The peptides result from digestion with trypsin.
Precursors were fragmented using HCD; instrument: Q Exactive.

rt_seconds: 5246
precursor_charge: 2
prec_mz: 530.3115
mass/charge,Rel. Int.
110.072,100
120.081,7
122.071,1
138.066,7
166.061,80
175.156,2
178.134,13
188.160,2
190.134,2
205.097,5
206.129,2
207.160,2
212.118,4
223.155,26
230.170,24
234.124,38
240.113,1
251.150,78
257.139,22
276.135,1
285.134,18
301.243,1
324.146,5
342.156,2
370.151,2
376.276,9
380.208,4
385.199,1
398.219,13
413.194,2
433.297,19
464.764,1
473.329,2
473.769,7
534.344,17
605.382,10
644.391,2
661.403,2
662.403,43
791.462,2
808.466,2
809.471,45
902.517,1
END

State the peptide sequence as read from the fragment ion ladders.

The uncharged mass of the precursor at m/z 530.3115 (2+) is 1058.608 Da.

y ions in order from the C-terminus, measured from water plus a proton (19.018):
y1 376.276: +357.258 = K(+229.16)
y2 433.297: +57.021 = G
y3 534.344: +101.047 = T
y4 605.382: +71.038 = A
y5 662.403: +57.021 = G
y6 809.471: +147.068 = F
From the last y ion to the whole peptide (MH+): 250.14 = a gap that could be H + L/I

b ions: N-terminus first, starting mass one proton (1.007):
b2 251.150: +250.143 = a gap that could be H + L/I
b3 398.219: +147.069 = F

Combined: <gap 250.143>FGATGK[TMT6plex]. These steps give only the mass of each gap.

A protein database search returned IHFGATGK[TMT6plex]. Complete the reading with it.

The gap of 250.143 is IH, calculated 250.143.
Its calculated mass is 1058.608 Da, and the precursor gives 1058.608.

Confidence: 99%
Peak labels:
110.072  imm. H
120.081  imm. F
205.097  internal FG
223.155  a2
230.170  intact tag
251.150  b2
257.139  internal HF-CO
276.135  internal FGA
285.134  internal HF
342.156  internal HFG
376.276  y1
380.208  b3-H2O
398.219  b3
413.194  internal HFGA
433.297  y2
464.764  y7-H2O 2+
473.769  y7 2+
534.344  y3
605.382  y4
644.391  y5-H2O
662.403  y5
791.462  y6-H2O
809.471  y6